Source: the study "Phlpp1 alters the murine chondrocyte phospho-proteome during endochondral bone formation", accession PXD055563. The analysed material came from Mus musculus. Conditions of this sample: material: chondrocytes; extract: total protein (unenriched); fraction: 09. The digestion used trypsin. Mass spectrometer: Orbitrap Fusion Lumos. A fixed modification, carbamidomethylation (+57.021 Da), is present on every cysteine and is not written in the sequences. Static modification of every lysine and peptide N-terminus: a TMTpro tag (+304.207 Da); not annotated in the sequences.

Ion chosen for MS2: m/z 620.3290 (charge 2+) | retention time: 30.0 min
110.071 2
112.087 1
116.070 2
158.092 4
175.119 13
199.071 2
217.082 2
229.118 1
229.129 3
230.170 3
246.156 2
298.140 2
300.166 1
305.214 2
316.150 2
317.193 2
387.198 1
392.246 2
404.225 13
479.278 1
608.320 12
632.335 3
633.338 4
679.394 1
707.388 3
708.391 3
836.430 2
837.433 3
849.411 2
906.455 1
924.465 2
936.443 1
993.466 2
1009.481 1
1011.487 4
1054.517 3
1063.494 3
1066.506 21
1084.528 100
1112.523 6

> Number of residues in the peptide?
The peptide has 9 residues.

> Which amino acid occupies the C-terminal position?
R, arginine.

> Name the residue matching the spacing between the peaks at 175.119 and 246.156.
It works out to 71.037, which fits alanine (A) (residue mass 71.037).

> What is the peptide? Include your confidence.
1. SSEVESAAR, secure, 99%

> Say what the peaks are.
112.09: imm. R-NH3
158.09: y1-NH3
175.12: y1
229.13: y2-NH3
246.16: y2
298.14: int SEV-H2O
300.17: y3-NH3
305.21: cleaved tag
316.15: int SEV
317.19: y3
387.20: y4-NH3
392.25: b1
404.23: y4
479.28: b2
608.32: b3
632.34: y6
679.39: a4
707.39: b4
836.43: b5

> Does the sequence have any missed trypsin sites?
No.

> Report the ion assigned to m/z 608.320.
The ion observed at m/z 608.320 is b3. It represents the first 3 residues (SSE), charge 1+.